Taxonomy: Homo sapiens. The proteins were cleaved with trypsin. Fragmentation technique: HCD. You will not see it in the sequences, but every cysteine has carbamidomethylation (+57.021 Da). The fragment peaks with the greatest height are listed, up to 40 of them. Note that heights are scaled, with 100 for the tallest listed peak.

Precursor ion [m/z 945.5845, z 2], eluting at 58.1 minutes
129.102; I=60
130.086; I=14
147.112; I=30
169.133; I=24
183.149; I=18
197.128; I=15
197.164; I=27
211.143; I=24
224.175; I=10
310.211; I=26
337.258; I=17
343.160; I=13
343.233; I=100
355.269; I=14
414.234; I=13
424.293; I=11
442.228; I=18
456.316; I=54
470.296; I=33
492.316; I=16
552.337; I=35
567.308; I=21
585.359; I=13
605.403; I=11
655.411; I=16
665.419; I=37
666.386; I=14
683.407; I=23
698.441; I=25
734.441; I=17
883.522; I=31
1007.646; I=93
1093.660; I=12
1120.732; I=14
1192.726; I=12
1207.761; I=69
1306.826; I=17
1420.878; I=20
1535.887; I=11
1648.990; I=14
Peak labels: 147.112 (y1 +K) | 343.233 (y3 +PV) | 456.316 (y4 +L) | 585.359 (y5 +E) | 698.441 (y6 +L) | 1007.646 (y9 +PLV) | 1120.732 (y10 +L) | 1207.761 (y11 +S) | 1306.826 (y12 +V) | 1420.878 (y13 +N) | 1535.887 (y14 +D) | 1648.990 (y15 +L) | 355.269 (b3 +KIL) | 470.296 (b4 +D) | 683.407 (b6 +NV) | 883.522 (b8 +SL) | 1093.660 (b10 +PL) | 1192.726 (b11 +V) | 129.102 (y1-H2O) | 130.086 (y1-NH3) | 224.175 (b2-H2O) | 337.258 (b3-H2O) | 567.308 (b5-NH3) | 666.386 (b6-NH3) | 655.411 (a6) | 169.133 (int. PV-CO) | 183.149 (int. LP-CO) | 197.128 (int. PV) | 211.143 (int. LP) | 310.211 (int. PLV) | 343.160 (int. LDN) | 414.234 (int. NVSL) | 442.228 (int. LDNV) | 552.337 (int. PLVLE) | 665.419 (int. PLVLEL)
Likeliest peptide: KILDNVSLPLVLELPVK (almost certain, 99%)
Mods: none | Elemental formula: C89H156N20O24 | Monoisotopic mass: 1889.1601 Da | Mass error: -3.0 ppm | Intensity explained: 92% | Protein match: Ubiquitin carboxyl-terminal hydrolase 38 (USP38, Q8NB14) | Protein positions: 779-795 | Species: Homo sapiens | Order not fixed by the main ion series: K1-I2, P9-L10, P15-V16